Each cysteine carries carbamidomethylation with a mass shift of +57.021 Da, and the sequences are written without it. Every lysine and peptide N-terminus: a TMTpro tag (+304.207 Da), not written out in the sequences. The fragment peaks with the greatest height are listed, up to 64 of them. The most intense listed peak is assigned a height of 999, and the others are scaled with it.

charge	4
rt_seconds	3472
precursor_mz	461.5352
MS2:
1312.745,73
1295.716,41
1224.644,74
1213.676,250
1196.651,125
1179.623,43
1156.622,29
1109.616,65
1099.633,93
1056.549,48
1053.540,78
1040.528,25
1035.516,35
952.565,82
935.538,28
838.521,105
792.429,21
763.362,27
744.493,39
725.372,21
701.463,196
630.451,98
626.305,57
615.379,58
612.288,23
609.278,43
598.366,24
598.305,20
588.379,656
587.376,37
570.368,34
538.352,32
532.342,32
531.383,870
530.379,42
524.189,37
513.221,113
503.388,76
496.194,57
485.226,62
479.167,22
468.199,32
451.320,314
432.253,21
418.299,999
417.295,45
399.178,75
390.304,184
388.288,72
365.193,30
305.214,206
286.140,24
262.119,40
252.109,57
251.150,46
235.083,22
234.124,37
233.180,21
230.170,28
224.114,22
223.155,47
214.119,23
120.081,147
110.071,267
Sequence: LLVNFNHIHK (confidence 99%)
Modifications: only the fixed ones
Elemental formula: C74[13C]14H141N19[15N]4O19
Theoretical neutral mass: 1842.1125 Da
Error: -0.4 ppm
Bond coverage: 9 of 9
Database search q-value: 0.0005
Ion assignments: [(418.299, "b1"), (531.383, "b2"), (588.379, "y2"), (451.320, "y1"), (110.071, "H immonium"), (1213.676, "y7"), (305.214, "whole tag"), (701.463, "y3"), (390.304, "a1"), (120.081, "F immonium"), (1196.651, "y7-NH3"), (513.221, "internal NFNH"), (838.521, "y4"), (630.451, "b3"), (1099.633, "y6"), (952.565, "y5"), (503.388, "a2"), (399.178, "internal FNH"), (1312.745, "y8"), (252.109, "internal NH"), (223.155, "internal HI-CO"), (251.150, "internal HI"), (1295.716, "y8-NH3"), (262.119, "internal NF"), (744.493, "b4"), (234.124, "internal NF-CO"), (570.368, "y2-H2O"), (365.193, "internal NHI"), (935.538, "y5-NH3"), (214.119, "internal VN"), (224.114, "internal NH-CO")]

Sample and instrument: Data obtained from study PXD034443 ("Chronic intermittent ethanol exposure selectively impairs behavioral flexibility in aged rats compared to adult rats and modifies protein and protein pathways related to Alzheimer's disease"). Organism of origin: Rattus norvegicus. The enzyme used for digestion was trypsin. Spectra were acquired on Q Exactive HF.